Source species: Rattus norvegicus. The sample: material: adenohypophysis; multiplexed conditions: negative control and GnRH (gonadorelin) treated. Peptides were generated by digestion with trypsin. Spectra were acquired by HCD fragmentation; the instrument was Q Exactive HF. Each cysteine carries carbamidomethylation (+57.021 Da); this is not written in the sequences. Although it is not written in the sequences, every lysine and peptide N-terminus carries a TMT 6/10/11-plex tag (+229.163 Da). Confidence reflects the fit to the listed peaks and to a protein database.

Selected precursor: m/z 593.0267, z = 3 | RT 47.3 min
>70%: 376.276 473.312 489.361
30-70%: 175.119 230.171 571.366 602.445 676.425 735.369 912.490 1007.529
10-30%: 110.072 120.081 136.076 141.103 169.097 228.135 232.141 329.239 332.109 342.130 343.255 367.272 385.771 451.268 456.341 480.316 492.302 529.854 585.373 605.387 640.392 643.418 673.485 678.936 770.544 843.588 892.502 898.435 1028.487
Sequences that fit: {"VYLATDDPALLK": "99%"}
PTMs: only the fixed ones | Error: +8.1 ppm | Share of listed intensity explained: 49% | Backbone bonds with an ion: 10 of 11 | Source protein: Alpha-(1,6)-fucosyltransferase (Fut8, Q6EV76) | Position in protein: 404-415 | Protein's organism: Rattus norvegicus | Neutral mass: 1776.058 Da
Identified fragments: 376.28 = y1, 489.36 = y2, 1007.53 = b7, 230.17 = tag ion, 602.45 = y3, 676.43 = b4, 605.39 = b3, 169.10 = internal-PA, 673.49 = y4, 136.08 = Y immonium, 492.30 = b2, 332.11 = internal-TDD, 892.50 = b6, 141.10 = internal-PA-CO, 385.77 = y5++, 329.24 = b1